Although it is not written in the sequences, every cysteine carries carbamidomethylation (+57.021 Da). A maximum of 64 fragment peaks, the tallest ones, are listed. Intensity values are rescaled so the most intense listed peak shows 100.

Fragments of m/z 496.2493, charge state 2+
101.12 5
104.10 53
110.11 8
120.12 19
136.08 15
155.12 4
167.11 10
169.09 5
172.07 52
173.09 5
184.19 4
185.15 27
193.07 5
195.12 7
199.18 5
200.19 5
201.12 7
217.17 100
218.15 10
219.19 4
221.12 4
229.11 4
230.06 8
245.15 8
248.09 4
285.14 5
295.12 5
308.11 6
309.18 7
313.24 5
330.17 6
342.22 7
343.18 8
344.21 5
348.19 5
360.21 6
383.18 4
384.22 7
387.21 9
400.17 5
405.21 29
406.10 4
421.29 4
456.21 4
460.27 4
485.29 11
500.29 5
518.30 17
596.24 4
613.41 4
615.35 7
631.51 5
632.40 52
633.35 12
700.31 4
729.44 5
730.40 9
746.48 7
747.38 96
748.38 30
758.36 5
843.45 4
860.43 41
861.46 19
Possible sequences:
1) MLDNLGYR(+10): 99%
Molecular formula: C36[13C]6H68N8[15N]4O13S | Calculated monoisotopic mass: 990.4832 Da | Neutral mass: 990.484 Da | Residues whose order the peaks leave open: none
Peak identities: 136.08 (Imm-Y), 167.11 (y1-18), 185.15 (y1), 217.17 (a2), 245.15 (b2), 330.17 (y2-18), 342.22 (b3-18), 343.18 (b3-17), 348.19 (y2), 360.21 (b3), 387.21 (y3-18), 405.21 (y3), 406.10 (y3 iso1), 456.21 (b4-18), 500.29 (y4-18), 518.30 (y4), 615.35 (y5-17), 632.40 (y5), 633.35 (y5 iso1), 729.44 (y6-18), 730.40 (y6-17), 747.38 (y6), 748.38 (y6 iso1), 843.45 (y7-17), 860.43 (y7), 861.46 (y7 iso1)

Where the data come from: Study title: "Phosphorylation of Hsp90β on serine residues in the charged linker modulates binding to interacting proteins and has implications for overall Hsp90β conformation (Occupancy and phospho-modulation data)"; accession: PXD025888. This sample is of Homo sapiens origin. The instrument in this experiment was Orbitrap Fusion. Fragment tolerance: 0.5 m/z.